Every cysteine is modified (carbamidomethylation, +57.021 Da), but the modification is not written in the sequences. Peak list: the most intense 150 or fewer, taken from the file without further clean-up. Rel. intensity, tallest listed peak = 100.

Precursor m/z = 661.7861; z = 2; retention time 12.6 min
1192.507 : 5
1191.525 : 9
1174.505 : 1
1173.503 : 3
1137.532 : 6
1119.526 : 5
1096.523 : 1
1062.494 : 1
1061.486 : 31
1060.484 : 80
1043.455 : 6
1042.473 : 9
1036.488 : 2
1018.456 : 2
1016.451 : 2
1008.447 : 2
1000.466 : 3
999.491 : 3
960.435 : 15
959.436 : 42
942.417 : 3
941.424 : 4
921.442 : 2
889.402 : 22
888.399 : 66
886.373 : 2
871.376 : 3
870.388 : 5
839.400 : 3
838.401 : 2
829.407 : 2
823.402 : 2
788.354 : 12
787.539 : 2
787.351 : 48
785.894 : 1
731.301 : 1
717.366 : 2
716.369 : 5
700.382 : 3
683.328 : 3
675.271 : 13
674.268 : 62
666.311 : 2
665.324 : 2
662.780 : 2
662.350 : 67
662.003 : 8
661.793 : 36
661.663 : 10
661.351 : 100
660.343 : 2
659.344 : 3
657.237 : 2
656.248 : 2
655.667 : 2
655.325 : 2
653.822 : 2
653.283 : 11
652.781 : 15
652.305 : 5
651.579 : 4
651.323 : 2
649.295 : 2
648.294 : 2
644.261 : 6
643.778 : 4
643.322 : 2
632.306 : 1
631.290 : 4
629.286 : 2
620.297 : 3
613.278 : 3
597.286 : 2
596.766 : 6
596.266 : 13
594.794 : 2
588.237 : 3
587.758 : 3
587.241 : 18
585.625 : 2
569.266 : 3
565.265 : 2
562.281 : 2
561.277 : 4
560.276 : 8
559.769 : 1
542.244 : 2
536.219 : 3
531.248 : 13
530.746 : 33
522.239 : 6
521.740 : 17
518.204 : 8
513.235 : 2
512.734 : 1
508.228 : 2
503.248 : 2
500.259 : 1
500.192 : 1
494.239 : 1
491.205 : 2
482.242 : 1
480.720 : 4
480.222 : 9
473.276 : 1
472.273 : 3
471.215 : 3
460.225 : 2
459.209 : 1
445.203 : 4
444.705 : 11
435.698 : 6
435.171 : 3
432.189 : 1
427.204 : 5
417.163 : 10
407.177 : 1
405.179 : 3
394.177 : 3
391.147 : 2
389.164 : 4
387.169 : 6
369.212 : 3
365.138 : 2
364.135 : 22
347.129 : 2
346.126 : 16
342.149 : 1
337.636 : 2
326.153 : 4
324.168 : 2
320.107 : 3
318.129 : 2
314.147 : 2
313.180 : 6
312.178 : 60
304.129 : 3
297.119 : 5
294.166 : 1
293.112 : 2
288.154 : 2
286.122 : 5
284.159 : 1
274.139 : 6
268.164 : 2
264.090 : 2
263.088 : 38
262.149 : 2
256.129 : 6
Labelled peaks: 312.178: y2 | 427.204: y3 | 587.241: y4 | 674.268: y5 | 337.636: y5(2+) | 787.351: y6 | 394.177: y6(2+) | 888.399: y7 | 444.705: y7(2+) | 959.436: y8 | 480.222: y8(2+) | 1060.484: y9 | 530.746: y9(2+) | 1191.525: y10 | 596.266: y10(2+) | 263.088: b2 | 364.135: b3 | 435.171: b4 | 536.219: b5 | 294.166: y2-H2O | 657.237: y5-NH3 | 870.388: y7-H2O | 871.376: y7-NH3 | 435.698: y7-H2O(2+) | 941.424: y8-H2O | 471.215: y8-H2O(2+) | 1042.473: y9-H2O | 1043.455: y9-NH3 | 521.740: y9-H2O(2+) | 587.758: y10-NH3(2+) | 346.126: b3-H2O | 417.163: b4-H2O | 631.290: b6-H2O | 407.177: a4 | 508.228: a5 | 652.781: prec-H2O(2+) | 256.129: internal TAT-H2O | 274.139: internal TAT | 405.179: internal MTAT | 264.090: b2 iso1 | 313.180: y2 iso1 | 347.129: b3-H2O iso1 | 365.138: b3 iso1 | 445.203: y7(2+) iso1 | 480.720: y8(2+) iso1 | 522.239: y9-H2O(2+) iso1 | 531.248: y9(2+) iso1 | 596.766: y10(2+) iso1 | 653.283: prec-H2O(2+) iso1 | 675.271: y5 iso1 | 788.354: y6 iso1 | 889.402: y7 iso1 | 960.435: y8 iso1 | 1061.486: y9 iso1 | 1062.494: y9 iso2
Assignment: MMTATLSCDHR (almost certain)
Modifications: only the fixed ones | Elemental formula: C51H87N17O18S3 | Calculated monoisotopic mass: 1321.5577 Da | Matched intensity: 64% | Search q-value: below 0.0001 | Measured neutral mass: 1321.558 Da | Order not fixed by the main ion series: H10-R11

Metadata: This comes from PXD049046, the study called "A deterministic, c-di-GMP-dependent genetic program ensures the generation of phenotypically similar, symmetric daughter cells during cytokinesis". Sampled organism(s): Myxococcus xanthus. Conditions of this sample: material: cells; treatment: biotin 100 µM and cephalexin 35 µg/ml; time: 4 h; medium: 1% CTT liquid medium; extract: streptavidin enrichment of biotinylated proteins, on-bead tryptic digest. Proteins were digested with trypsin. Acquisition: HCD on Orbitrap Exploris 480.